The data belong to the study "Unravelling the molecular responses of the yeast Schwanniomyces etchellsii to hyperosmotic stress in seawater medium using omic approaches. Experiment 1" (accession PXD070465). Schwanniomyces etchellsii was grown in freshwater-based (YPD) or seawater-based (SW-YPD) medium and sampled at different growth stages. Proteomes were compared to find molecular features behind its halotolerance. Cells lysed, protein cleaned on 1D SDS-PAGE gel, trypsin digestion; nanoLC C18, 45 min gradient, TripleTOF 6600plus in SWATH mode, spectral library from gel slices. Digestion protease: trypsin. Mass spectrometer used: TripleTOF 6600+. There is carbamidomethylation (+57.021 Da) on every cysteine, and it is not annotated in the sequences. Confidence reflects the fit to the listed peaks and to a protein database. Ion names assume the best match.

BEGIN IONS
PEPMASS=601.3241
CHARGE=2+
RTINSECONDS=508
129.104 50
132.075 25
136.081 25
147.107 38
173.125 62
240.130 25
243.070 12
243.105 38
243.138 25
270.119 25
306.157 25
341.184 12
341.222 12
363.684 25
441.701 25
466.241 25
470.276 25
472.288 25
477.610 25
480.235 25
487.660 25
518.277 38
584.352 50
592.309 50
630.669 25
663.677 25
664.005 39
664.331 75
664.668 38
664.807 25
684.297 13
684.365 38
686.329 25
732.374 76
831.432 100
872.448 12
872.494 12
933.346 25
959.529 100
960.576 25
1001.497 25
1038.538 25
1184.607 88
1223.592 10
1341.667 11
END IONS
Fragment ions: 518.277: y4, 732.374: y6 +VD, 831.432: y7 +V, 959.529: y8 +K, 243.105: b2 +NQ, 470.276: b4 +KV, 684.365: b6 +VD, 592.309: prec-H2O^2+
Candidate: NQKVVDEIEK
How sure: fairly high, 90%
Modifications: none; Chemical formula: C51H88N14O19; Share of listed intensity explained: 30%; Backbone bonds with an ion: 4 of 9; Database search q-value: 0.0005; Order not shown by the fragments: N1-Q2, V5-D6, E7-K10